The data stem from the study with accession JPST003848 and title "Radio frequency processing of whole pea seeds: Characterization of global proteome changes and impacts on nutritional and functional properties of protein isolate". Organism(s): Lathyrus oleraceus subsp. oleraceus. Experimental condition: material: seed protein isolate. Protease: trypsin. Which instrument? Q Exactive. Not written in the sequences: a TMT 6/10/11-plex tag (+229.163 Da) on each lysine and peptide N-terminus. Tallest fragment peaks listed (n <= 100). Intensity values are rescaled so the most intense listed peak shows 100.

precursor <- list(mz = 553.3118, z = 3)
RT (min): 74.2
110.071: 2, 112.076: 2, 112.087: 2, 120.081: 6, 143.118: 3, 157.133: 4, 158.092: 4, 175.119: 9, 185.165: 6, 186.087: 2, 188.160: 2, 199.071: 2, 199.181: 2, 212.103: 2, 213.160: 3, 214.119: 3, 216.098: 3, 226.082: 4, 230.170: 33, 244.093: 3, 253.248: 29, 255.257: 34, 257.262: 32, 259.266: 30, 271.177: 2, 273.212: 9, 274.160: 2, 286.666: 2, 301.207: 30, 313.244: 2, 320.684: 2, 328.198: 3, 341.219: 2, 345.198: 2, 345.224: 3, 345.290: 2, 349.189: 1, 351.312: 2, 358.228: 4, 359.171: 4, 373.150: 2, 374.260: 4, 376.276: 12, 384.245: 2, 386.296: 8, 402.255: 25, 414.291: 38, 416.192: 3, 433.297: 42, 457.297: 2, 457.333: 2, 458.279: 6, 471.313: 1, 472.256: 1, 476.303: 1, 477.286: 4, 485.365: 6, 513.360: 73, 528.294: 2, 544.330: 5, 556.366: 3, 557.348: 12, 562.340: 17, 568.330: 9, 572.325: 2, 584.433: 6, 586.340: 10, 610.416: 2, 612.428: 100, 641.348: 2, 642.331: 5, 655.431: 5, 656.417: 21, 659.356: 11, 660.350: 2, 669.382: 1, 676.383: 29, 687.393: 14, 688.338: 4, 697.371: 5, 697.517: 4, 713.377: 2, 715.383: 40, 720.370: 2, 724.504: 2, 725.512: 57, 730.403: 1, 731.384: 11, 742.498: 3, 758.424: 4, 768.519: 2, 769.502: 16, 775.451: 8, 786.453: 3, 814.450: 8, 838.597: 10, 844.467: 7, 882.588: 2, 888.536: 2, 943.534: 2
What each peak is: Imm-R-NH3 (112.087), Imm-F (120.081), y1-NH3 (158.092), y1 (175.119), cleaved tag (230.170), y2-NH3 (271.177), a1 (273.212), b1 (301.207), y3-NH3 (328.198), y3 (345.224), a2 (374.260), b2-H2O (384.245), b2 (402.255), a3 (471.313), b4-H2O (568.330), b4 (586.340), y6 (660.350), a5 (687.393), b5-H2O (697.371), b5 (715.383), y7 (731.384), a6 (786.453), b6 (814.450), y8 (844.467), y9 (943.534)
Best match: ATPSEVLAN(-17.03)AFGLR, 0.65